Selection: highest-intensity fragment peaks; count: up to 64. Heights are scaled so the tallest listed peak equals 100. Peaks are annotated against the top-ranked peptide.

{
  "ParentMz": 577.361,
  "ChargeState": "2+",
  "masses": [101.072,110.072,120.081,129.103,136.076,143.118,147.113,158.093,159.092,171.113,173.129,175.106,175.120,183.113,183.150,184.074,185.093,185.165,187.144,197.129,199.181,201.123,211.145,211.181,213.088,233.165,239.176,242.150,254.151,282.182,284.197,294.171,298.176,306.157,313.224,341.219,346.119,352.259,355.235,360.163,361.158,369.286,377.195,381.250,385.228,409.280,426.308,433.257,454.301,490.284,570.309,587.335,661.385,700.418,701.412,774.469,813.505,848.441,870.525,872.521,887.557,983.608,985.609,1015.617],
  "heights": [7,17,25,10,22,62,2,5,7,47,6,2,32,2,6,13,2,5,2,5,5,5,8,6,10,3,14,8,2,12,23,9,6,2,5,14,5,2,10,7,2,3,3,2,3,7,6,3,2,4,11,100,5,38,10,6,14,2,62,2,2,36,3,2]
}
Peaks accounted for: 175.120: y1+ | 306.157: y2+ | 377.195: y3+ | 490.284: y4+ | 587.335: y5+ | 294.171: y5++ | 700.418: y6+ | 813.505: y7+ | 870.525: y8+ | 983.608: y9+ | 171.113: b2+ | 284.197: b3+ | 341.219: b4+ | 454.301: b5+ | 158.093: y1-NH3+ | 570.309: y5-NH3+ | 143.118: a2+ | 313.224: a4+ | 426.308: a5+ | 183.150: internal LP-CO | 211.145: internal LP | 282.182: internal PLA | 381.250: internal GLLP
Matches:
1. AVLGLLPLAMR 0.99
Mods: none | Chemical formula: C53H96N14O12S | Bond coverage: 9 of 10 | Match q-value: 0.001 | From protein: Sulfate adenylyltransferase (cys-11, Q7SE75) | Protein positions: 256-266 | Organism: Neurospora crassa | Observed mass: 1152.707 Da | Peptide ends: one end was not made by the enzyme

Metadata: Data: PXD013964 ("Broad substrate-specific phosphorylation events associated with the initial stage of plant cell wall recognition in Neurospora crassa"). The biological source of the sample is Neurospora crassa. Conditions of this sample: strain: FGSC 2489; genotype: wild type; medium: Vogel's salts, pre-grown on 2% sucrose; treatment: D-xylose; dose: 2 mM; time: 2 minute. The proteins were cleaved with trypsin. Instrument of acquisition: Q Exactive.